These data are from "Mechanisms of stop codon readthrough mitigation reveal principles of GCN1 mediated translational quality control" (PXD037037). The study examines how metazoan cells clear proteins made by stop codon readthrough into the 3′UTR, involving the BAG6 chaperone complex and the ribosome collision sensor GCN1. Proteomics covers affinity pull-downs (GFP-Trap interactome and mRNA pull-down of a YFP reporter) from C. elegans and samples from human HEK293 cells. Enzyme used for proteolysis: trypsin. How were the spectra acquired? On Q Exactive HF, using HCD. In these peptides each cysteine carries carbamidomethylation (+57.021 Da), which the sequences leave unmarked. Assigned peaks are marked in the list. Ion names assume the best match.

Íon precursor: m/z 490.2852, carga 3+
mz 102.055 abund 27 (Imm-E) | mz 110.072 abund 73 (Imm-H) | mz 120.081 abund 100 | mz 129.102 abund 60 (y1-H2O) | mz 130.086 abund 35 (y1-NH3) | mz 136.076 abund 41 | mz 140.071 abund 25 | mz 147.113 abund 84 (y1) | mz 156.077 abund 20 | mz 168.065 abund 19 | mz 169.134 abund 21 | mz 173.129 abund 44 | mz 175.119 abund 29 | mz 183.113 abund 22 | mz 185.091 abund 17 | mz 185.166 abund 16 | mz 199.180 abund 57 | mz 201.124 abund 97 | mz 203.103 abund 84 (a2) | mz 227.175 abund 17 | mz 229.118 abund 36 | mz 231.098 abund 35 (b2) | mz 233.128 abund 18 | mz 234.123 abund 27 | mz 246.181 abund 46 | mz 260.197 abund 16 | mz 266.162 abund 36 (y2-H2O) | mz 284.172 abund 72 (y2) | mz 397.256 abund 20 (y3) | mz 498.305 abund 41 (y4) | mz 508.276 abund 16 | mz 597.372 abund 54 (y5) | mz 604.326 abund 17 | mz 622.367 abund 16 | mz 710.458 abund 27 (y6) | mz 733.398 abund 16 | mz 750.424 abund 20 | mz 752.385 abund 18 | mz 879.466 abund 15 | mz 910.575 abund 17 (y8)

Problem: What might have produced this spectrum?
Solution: TEQSLSLIVTLHK
ID confidence: very high

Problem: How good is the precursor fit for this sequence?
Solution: The error is +2.8 ppm relative to the theoretical m/z of 490.2838.

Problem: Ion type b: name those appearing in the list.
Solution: b2.

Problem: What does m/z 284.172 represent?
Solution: It is y2 at m/z 284.172: the last 2 residues (HK), charge 1+.

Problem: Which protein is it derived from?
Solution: Signal transducing adapter molecule 1 (stam-1, O01498, Caenorhabditis elegans), residues 125 to 137.